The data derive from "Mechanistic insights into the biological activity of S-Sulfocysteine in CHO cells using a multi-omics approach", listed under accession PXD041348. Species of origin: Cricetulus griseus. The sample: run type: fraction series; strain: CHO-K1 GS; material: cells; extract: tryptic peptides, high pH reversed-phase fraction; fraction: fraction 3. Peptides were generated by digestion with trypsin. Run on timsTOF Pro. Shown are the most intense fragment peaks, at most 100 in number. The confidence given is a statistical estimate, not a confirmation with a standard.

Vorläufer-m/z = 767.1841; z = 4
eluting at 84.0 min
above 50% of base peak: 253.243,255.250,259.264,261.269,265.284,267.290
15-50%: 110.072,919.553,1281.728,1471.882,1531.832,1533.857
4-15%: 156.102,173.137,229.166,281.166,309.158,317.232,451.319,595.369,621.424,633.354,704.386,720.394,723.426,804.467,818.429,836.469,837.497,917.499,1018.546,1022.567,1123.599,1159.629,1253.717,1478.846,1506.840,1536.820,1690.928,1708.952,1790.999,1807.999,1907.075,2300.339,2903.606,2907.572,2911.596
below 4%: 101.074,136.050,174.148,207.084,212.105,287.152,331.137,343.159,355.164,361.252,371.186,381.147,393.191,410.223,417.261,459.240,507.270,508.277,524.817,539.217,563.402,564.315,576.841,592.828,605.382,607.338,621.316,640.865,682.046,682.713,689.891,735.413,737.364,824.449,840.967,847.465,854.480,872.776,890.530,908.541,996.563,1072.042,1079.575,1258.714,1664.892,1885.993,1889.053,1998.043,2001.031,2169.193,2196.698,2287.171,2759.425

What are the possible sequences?
- [TMTpro]-SDGGVK[TMTpro]EPQTTVVHNATDGIK[TMTpro] 99%

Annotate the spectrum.
1281.728 → b7
110.072 → immonium H
451.319 → y1
1506.840 → b9
837.497 → y5
1807.999 → b12
1708.952 → b11
1907.075 → b13
1690.928 → b11-H2O
1159.629 → y8
621.424 → y3
1022.567 → y7
1478.846 → a9
1790.999 → b12-NH3
720.394 → b5
1889.053 → b13-H2O
507.270 → b2
682.046 → b14^3+
890.530 → y6-H2O
1258.714 → y9
908.541 → y6
621.316 → b4
1079.575 → b15^2+
689.891 → b8^2+
576.841 → b6^2+

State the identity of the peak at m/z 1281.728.
The m/z 1281.728 peak is b7, meaning the first 7 residues (SDGGVKE), charge 1+.

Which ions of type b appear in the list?
b2, b4, b5, b6, b7, b8, b9, b11, b12, b13, b14 and b15.

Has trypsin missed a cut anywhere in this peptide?
Number missed: 1, directly after K6.

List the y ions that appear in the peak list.
y1, y3, y5, y6, y7, y8 and y9.